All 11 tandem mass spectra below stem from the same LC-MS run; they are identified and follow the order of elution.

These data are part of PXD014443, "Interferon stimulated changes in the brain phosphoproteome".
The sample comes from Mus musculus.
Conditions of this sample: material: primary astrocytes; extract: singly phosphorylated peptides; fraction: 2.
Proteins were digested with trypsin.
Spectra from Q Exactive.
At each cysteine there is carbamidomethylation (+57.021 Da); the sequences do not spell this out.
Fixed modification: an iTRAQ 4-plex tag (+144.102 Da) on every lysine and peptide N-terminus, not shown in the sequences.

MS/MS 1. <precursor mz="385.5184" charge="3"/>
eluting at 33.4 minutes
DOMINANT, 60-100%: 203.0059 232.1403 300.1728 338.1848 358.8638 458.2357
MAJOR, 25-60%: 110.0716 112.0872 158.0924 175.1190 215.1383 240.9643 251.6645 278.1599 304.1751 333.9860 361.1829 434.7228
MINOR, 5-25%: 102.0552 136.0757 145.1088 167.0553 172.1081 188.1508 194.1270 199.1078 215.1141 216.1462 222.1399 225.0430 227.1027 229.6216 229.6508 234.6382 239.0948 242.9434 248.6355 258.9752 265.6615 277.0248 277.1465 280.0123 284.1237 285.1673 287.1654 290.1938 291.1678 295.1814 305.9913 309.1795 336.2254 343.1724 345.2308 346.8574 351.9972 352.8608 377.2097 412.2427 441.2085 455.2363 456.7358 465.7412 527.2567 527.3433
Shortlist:
1) AGRTS[Phospho]PEGR (prob. 98%)
Share of listed intensity explained: 38%
Cleavages seen: 7 of 8
Taxon: Mus musculus
Measured neutral mass: 1153.533 Da
Fragment assignments:
  102.0552 immonium E
  112.0872 immonium R-NH3
  145.1088 tag ion
  158.0924 y1-NH3
  175.1190 y1
  188.1508 a1
  215.1141 y2-NH3
  215.1383 b3(2+)
  216.1462 b1
  229.6216 y4(2+)
  232.1403 y2
  265.6615 b4(2+)
  284.1237 int. PEG
  300.1728 b5-H3PO4(2+)
  343.1724 y3-H2O
  352.8608 precursor-H3PO4(3+)
  361.1829 y3
  412.2427 b3-NH3
  441.2085 y4-NH3
  458.2357 y4
  527.2567 y5-H3PO4

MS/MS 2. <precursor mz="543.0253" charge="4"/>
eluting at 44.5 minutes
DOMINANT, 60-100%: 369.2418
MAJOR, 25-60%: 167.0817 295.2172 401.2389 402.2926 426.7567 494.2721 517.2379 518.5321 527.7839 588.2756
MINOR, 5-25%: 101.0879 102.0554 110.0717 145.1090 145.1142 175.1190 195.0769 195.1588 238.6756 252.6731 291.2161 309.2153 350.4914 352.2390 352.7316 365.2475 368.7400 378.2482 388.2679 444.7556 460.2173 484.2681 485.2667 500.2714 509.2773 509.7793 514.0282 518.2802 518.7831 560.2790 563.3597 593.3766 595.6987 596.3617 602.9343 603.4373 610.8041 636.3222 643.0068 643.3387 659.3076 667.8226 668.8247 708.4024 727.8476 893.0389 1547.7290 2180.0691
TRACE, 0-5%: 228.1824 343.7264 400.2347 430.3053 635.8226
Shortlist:
1) KSLS[Phospho]DSESDDSKSK (prob. 98%)
Share of listed intensity explained: 48%
Cleavages seen: 9 of 13
Taxon: Mus musculus
Measured neutral mass: 2168.072 Da
Fragment assignments:
  102.0554 immonium E
  145.1090 tag ion
  252.6731 b2(2+)
  291.2161 y1
  309.2153 b3(2+)
  343.7264 b4-H3PO4(2+)
  369.2418 y4(2+)
  378.2482 y2
  401.2389 b5-H3PO4(2+)
  426.7567 y5(2+)
  444.7556 b6-H3PO4(2+)
  484.2681 y6(2+)
  509.2773 b7-H3PO4(2+)
  509.7793 b7-H3PO4(2+)+i
  518.5321 precursor-H3PO4(4+)
  518.7831 y7-H2O(2+)
  527.7839 y7(2+)
  635.8226 y9(2+)
  667.8226 b10-H3PO4(2+)
  727.8476 y11-H3PO4(2+)

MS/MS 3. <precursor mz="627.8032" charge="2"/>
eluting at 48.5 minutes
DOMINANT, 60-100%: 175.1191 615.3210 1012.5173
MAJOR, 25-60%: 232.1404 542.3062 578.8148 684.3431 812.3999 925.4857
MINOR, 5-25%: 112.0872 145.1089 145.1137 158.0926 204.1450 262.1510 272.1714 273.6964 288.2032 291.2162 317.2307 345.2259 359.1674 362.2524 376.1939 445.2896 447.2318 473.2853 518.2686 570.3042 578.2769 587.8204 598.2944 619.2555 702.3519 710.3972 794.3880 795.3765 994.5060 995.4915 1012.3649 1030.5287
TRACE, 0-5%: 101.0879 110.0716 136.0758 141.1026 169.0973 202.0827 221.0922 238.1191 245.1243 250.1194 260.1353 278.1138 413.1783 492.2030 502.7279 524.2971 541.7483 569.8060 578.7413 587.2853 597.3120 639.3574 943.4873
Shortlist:
1) SLQS[Phospho]PAANSR (prob. 99%)
Share of listed intensity explained: 65%
Cleavages seen: 9 of 9
Taxon: Mus musculus
Measured neutral mass: 1253.592 Da
Fragment assignments:
  112.0872 immonium R-NH3
  141.1026 int. PA-CO
  145.1089 tag ion
  158.0926 y1-NH3
  169.0973 int. PA
  175.1191 y1
  202.0827 int. NS
  204.1450 a1
  232.1404 b1
  245.1243 y2-NH3
  262.1510 y2
  317.2307 a2
  345.2259 b2
  359.1674 y3-NH3
  376.1939 y3
  445.2896 a3
  447.2318 y4
  473.2853 b3
  518.2686 y5
  542.3062 b4-H3PO4
  578.8148 precursor-H3PO4(2+)
  597.3120 y6-H2O
  598.2944 y6-NH3
  615.3210 y6
  639.3574 b5-H3PO4
  684.3431 y7-H3PO4
  710.3972 b6-H3PO4
  812.3999 y8-H3PO4
  925.4857 y9-H3PO4

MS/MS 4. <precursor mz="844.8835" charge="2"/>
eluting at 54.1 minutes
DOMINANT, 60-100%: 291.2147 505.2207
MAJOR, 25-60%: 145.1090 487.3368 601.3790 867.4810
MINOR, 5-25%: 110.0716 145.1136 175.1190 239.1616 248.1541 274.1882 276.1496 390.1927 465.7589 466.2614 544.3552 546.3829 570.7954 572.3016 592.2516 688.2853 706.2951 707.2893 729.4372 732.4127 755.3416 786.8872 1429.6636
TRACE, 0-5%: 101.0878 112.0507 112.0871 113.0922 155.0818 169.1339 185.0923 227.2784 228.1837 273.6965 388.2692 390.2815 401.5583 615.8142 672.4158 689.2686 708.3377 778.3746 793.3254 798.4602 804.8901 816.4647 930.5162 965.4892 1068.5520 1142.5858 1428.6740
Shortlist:
1) MNDSNSS[Phospho]GAGGPVK (prob. 95%)
Share of listed intensity explained: 62%
Cleavages seen: 13 of 13
Taxon: Mus musculus
Measured neutral mass: 1687.752 Da
Fragment assignments:
  145.1090 tag ion
  155.0818 int. GP
  248.1541 a1
  274.1882 y1-NH3
  276.1496 b1
  291.2147 y1
  390.1927 b2
  390.2815 y2
  487.3368 y3
  505.2207 b3
  544.3552 y4
  592.2516 b4
  601.3790 y5
  672.4158 y6
  688.2853 b5-H2O
  689.2686 b5-NH3
  706.2951 b5
  729.4372 y7
  793.3254 b6
  798.4602 y8-H3PO4

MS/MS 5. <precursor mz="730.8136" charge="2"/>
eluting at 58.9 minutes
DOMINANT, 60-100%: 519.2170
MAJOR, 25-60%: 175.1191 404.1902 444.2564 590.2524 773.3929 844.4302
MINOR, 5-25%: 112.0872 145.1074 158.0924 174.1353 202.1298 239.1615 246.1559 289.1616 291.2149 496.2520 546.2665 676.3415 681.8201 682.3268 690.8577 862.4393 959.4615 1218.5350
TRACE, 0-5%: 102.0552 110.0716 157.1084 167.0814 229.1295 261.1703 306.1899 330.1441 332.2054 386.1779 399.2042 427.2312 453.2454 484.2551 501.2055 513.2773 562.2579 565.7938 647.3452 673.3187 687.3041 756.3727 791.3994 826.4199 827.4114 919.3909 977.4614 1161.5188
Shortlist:
1) GSDDAPYS[Phospho]PTAR (prob. 99%)
Share of listed intensity explained: 82%
Cleavages seen: 9 of 11
Taxon: Mus musculus
Measured neutral mass: 1459.613 Da
Fragment assignments:
  112.0872 immonium R-NH3
  145.1074 tag ion
  157.1084 y1-H2O
  158.0924 y1-NH3
  174.1353 a1
  175.1191 y1
  202.1298 b1
  229.1295 y2-NH3
  246.1559 y2
  261.1703 a2
  289.1616 b2
  386.1779 b3-H2O
  404.1902 b3
  427.2312 y4-NH3
  444.2564 y4
  501.2055 b4-H2O
  513.2773 y5-H3PO4
  519.2170 b4
  562.2579 a5
  590.2524 b5
  676.3415 y6-H3PO4
  681.8201 precursor-H3PO4(2+)
  682.3268 precursor-H3PO4(2+)+i
  687.3041 b6
  773.3929 y7-H3PO4
  844.4302 y8-H3PO4
  919.3909 b8-H3PO4
  959.4615 y9-H3PO4
  1161.5188 y11-H3PO4

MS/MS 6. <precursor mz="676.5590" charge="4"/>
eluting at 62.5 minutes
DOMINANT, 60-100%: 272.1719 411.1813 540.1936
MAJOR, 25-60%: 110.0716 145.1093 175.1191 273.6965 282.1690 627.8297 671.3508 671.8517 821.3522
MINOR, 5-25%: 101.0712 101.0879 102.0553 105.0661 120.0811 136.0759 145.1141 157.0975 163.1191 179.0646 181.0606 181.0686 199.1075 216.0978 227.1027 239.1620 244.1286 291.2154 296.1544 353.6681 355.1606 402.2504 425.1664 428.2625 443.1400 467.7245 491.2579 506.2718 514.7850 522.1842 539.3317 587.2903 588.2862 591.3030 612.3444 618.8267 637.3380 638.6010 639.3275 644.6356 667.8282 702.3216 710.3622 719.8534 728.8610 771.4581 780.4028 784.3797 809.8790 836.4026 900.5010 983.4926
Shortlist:
1) HPPDDDLSQDSPEQEASKS[Phospho]PR (prob. 90%)
2) HPPDDDLSQDSPEQEAS[Phospho]KSPR (prob. 10%)
The site of the modification is ambiguous.
Share of listed intensity explained: 70%
Cleavages seen: 7 of 20
Taxon: Mus musculus
Measured neutral mass: 2702.207 Da
Fragment assignments under the best match:
  101.0712 immonium Q
  102.0553 immonium E
  110.0716 immonium H
  145.1093 tag ion
  175.1191 y1
  199.1075 int. PE-CO
  216.0978 int. SQ
  227.1027 int. PE
  272.1719 y2
  282.1690 b1
  296.1544 b4(2+)
  353.6681 b5(2+)
  355.1606 int. PEQ
  411.1813 b6(2+)
  425.1664 int. PPDD
  443.1400 int. PDDD
  467.7245 b7(2+)
  514.7850 y8-H3PO4(2+)
  540.1936 int. PPDDD
  591.3030 b4
  627.8297 y10-H3PO4(2+)
  671.3508 y11-H3PO4(2+)
  671.8517 y11-H3PO4(2+)+i
  728.8610 y12-H3PO4(2+)
  771.4581 y6-H3PO4
  821.3522 b6
  836.4026 y14-H3PO4(2+)
  900.5010 y7-H3PO4

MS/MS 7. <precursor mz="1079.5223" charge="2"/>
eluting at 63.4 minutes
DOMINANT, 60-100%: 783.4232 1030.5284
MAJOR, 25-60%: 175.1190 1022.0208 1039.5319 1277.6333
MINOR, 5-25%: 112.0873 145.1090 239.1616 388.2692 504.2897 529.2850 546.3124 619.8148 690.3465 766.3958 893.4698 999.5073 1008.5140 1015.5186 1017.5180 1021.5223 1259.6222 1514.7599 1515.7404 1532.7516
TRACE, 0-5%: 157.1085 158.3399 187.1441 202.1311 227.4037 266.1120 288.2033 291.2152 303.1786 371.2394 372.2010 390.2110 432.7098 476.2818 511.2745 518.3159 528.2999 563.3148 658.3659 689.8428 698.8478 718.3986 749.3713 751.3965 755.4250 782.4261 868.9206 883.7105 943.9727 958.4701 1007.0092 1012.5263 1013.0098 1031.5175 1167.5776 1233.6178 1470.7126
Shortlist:
1) GTSRPGT[Phospho]PSAEAASTSSTLR (prob. 98%)
Share of listed intensity explained: 59%
Cleavages seen: 11 of 19
Taxon: Mus musculus
Measured neutral mass: 2157.030 Da
Fragment assignments:
  112.0873 immonium R-NH3
  145.1090 tag ion
  157.1085 y1-H2O
  175.1190 y1
  202.1311 b1
  288.2033 y2
  303.1786 b2
  371.2394 y3-H2O
  372.2010 b3-H2O
  390.2110 b3
  476.2818 y4
  518.3159 a4
  528.2999 b4-H2O
  529.2850 b4-NH3
  546.3124 b4
  563.3148 y5
  619.8148 b12-H3PO4(2+)
  698.8478 b14-H3PO4(2+)
  749.3713 b15-H3PO4(2+)
  751.3965 y7
  783.4232 b7-H3PO4
  893.4698 y9
  1030.5284 precursor-H3PO4(2+)
  1259.6222 y13-H2O
  1277.6333 y13

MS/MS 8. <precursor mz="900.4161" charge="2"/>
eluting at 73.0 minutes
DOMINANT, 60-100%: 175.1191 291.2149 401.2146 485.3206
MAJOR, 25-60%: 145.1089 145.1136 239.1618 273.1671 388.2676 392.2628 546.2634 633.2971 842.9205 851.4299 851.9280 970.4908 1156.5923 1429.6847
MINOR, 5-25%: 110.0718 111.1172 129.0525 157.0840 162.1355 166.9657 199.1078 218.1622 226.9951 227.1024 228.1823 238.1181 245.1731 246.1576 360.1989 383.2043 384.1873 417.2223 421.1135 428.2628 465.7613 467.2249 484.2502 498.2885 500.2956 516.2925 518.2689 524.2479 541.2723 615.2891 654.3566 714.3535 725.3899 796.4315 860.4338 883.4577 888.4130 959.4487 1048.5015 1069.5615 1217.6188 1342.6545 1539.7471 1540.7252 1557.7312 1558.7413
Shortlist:
1) QSGESVSSAALGT[Phospho]PER (prob. 99%)
Share of listed intensity explained: 58%
Cleavages seen: 8 of 15
Taxon: Mus musculus
Measured neutral mass: 1798.818 Da
Fragment assignments:
  145.1089 tag ion
  175.1191 y1
  199.1078 int. PE-CO
  227.1024 int. PE
  245.1731 a1
  273.1671 b1
  360.1989 b2
  383.2043 y3-H2O
  384.1873 y3-NH3
  401.2146 y3
  417.2223 b3
  484.2502 y4-H3PO4
  518.2689 a4
  541.2723 y5-H3PO4
  546.2634 b4
  615.2891 b5-H2O
  633.2971 b5
  654.3566 y6-H3PO4
  714.3535 b6-H2O
  725.3899 y7-H3PO4
  796.4315 y8-H3PO4
  851.4299 precursor-H3PO4(2+)
  851.9280 precursor-H3PO4(2+)+i
  883.4577 y9-H3PO4
  888.4130 b8-H2O
  959.4487 b9-H2O
  970.4908 y10-H3PO4
  1048.5015 b10
  1069.5615 y11-H3PO4
  1156.5923 y12-H3PO4
  1342.6545 y14-H3PO4
  1429.6847 y15-H3PO4

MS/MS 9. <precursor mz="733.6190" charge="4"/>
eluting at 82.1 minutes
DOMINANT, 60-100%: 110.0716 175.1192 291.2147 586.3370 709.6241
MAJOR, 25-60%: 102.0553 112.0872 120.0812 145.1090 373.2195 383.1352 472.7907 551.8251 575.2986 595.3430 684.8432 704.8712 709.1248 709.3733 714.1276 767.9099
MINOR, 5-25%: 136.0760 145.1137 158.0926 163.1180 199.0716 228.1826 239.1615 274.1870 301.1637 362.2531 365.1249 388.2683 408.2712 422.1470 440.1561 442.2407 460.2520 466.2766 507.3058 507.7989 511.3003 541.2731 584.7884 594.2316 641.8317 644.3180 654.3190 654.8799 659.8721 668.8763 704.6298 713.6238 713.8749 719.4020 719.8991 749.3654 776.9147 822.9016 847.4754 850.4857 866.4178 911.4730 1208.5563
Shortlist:
1) RKLEESASFESLSPSSRPDS[Phospho]PTR (prob. 90%)
Share of listed intensity explained: 55%
Cleavages seen: 8 of 22
Taxon: Mus musculus
Measured neutral mass: 2930.447 Da
Fragment assignments:
  102.0553 immonium E
  112.0872 immonium R-NH3
  120.0812 immonium F
  145.1090 tag ion
  158.0926 y1-NH3
  175.1192 y1
  373.2195 y3
  408.2712 b4(2+)
  442.2407 y4-H3PO4
  472.7907 b5(2+)
  507.3058 b6-H2O(2+)
  507.7989 b6-NH3(2+)
  541.2731 y10-H3PO4(2+)
  551.8251 b7(2+)
  584.7884 y11-H3PO4(2+)
  586.3370 b8-H2O(2+)
  595.3430 b8(2+)
  654.3190 y6-H3PO4
  659.8721 b9-H2O(2+)
  668.8763 b9(2+)
  684.8432 y13-H3PO4(2+)
  709.1248 precursor-H3PO4(4+)
  709.3733 precursor-H3PO4(4+)+i
  709.6241 precursor-H3PO4(4+)+2i
  749.3654 y14-H3PO4(2+)
  767.9099 b11-H2O(2+)
  776.9147 b11(2+)
  822.9016 y15-H3PO4(2+)
  866.4178 y16-H3PO4(2+)

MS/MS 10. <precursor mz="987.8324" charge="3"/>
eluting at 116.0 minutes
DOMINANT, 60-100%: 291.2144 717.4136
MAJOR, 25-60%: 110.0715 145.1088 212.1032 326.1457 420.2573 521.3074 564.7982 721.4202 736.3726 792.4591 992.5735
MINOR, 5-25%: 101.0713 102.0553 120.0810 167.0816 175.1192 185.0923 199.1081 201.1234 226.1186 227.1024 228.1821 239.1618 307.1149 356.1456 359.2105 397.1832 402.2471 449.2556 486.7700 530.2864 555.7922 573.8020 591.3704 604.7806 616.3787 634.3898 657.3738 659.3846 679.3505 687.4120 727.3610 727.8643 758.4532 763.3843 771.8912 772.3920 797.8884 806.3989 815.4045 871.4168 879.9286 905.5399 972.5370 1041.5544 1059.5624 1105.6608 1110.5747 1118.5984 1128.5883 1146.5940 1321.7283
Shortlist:
1) SSKGS[Phospho]PTGSSPNNASELSLASLTEK (prob. 85%)
2) SSKGSPT[Phospho]GSSPNNASELSLASLTEK (prob. 5%)
3) S[Phospho]SKGSPTGSSPNNASELSLASLTEK (prob. 5%)
The site of the modification is ambiguous.
Share of listed intensity explained: 67%
Cleavages seen: 11 of 24
Taxon: Mus musculus
Measured neutral mass: 2960.475 Da
Fragment assignments under the best match:
  102.0553 immonium E
  145.1088 tag ion
  167.0816 int. SP-H2O
  185.0923 int. SP
  199.1081 int. PT
  201.1234 int. LS
  212.1032 int. PN
  291.2144 y1
  326.1457 int. PNN
  359.2105 b5-H3PO4(2+)
  397.1832 int. PNNA
  402.2471 y2-H2O
  420.2573 y2
  486.7700 b8-H3PO4(2+)
  521.3074 y3
  530.2864 b9-H3PO4(2+)
  573.8020 b10-H3PO4(2+)
  591.3704 b3
  616.3787 y4-H2O
  634.3898 y4
  679.3505 b12-H3PO4(2+)
  717.4136 b5-H3PO4
  721.4202 y5
  736.3726 b13-H3PO4(2+)
  771.8912 b14-H3PO4(2+)
  772.3920 b14-H3PO4(2+)+i
  792.4591 y6
  879.9286 b16-H3PO4(2+)
  905.5399 y7
  972.5370 b8-H3PO4
  992.5735 y8
  1059.5624 b9-H3PO4
  1105.6608 y9
  1146.5940 b10-H3PO4
  1321.7283 y11

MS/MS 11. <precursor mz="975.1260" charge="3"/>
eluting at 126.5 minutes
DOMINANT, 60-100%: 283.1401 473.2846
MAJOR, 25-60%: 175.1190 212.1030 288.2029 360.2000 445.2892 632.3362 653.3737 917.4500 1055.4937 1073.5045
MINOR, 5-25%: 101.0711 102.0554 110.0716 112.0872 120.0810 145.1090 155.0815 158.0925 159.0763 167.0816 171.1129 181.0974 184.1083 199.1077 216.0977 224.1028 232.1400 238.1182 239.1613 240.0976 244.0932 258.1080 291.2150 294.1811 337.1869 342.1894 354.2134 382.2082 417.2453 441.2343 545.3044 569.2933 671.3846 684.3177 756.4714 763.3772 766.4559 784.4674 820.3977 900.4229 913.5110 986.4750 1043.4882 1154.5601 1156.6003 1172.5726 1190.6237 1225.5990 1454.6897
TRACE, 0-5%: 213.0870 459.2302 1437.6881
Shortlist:
1) SQLPTLEQDGGTPNAVSS[Phospho]PGMSQELR (prob. 98%)
Share of listed intensity explained: 83%
Cleavages seen: 15 of 25
Taxon: Mus musculus
Measured neutral mass: 2922.356 Da
Fragment assignments:
  101.0711 immonium Q
  102.0554 immonium E
  112.0872 immonium R-NH3
  145.1090 tag ion
  155.0815 int. PG
  158.0925 y1-NH3
  159.0763 int. GT
  171.1129 int. AV
  175.1190 y1
  181.0974 int. PT-H2O
  184.1083 int. PN-CO
  199.1077 int. PT
  212.1030 int. PN
  216.0977 int. SQ
  232.1400 b1
  240.0976 int. EQ-H2O
  244.0932 int. QD
  258.1080 int. EQ
  283.1401 int. PNA
  288.2029 y2
  342.1894 b2-H2O
  360.2000 b2
  382.2082 int. PNAV
  417.2453 y3
  441.2343 int. PTLE
  445.2892 a3
  459.2302 y8(2+)
  473.2846 b3
  545.3044 y4
  569.2933 int. PTLEQ
  632.3362 y5
  653.3737 b5-H2O
  671.3846 b5
  684.3177 int. PTLEQD
  756.4714 a6
  763.3772 y6
  766.4559 b6-H2O
  784.4674 b6
  820.3977 y7
  900.4229 y8-NH3
  913.5110 b7
  917.4500 y8
  986.4750 y9-H3PO4
  1073.5045 y10-H3PO4
  1156.6003 b9
  1172.5726 y11-H3PO4